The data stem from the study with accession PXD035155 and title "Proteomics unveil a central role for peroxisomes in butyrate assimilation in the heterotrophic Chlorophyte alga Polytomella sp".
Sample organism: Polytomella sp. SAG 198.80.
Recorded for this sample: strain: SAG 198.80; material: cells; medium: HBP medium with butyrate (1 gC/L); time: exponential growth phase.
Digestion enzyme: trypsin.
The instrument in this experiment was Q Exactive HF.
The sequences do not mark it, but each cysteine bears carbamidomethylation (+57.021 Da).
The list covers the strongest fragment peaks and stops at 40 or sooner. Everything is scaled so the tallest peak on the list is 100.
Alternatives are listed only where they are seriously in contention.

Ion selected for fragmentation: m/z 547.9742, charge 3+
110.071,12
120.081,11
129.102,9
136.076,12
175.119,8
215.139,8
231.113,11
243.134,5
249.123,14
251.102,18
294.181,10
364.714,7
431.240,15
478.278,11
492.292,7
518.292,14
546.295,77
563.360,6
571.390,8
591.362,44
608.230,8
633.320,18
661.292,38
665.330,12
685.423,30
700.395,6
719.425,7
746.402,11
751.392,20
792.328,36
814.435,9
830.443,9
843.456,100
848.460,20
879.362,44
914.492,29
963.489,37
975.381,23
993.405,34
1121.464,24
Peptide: HVAGILHAPIDTLER - 99%
Calculated mass: 1640.8998 Da
Matched intensity: 31%
Bonds covered: 8 of 14
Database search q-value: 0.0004
Protein: Amidinotransferase (PPAR00522_LOCUS52, A0A7S0UIB9)
Position in protein: 472-486
Precursor neutral mass: 1640.901 Da
Annotation:
843.456 → y7
591.362 → b6
914.492 → y8
633.320 → y5
518.292 → y4
110.071 → H immonium
478.278 → b5
746.402 → y6
175.119 → y1
364.714 → b7(2+)